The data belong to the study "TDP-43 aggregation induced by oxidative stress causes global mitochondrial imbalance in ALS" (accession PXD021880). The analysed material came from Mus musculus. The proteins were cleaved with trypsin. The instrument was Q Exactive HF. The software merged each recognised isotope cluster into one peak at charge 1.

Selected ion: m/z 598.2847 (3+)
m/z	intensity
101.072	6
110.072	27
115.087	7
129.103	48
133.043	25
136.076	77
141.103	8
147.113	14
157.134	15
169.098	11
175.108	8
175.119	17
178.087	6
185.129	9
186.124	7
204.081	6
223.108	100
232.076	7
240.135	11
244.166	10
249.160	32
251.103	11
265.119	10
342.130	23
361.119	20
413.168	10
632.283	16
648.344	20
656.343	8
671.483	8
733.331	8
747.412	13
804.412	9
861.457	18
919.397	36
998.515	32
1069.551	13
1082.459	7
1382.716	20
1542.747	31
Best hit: SYC[Carbamidomethyl]AEIAHNVSSK[Carbamidomethyl]NR
Confidence: 70%
Next best: something else [30%]
Marked peaks:
Imm-H: 110.072
Imm-C(cam): 133.043
Imm-Y: 136.076
internal-IA-CO: 157.134
y1+: 175.119
internal-IA: 185.129
internal-C[Carbamidomethyl]A-CO: 204.081
a2+: 223.108
internal-C[Carbamidomethyl]A: 232.076
b2+: 251.103
internal-C[Carbamidomethyl]AE: 361.119
y5+: 648.344
y11++: 656.343
y6+: 747.412
y7+: 861.457
y8+: 998.515
y9+: 1069.551
y12+: 1382.716
y13+: 1542.747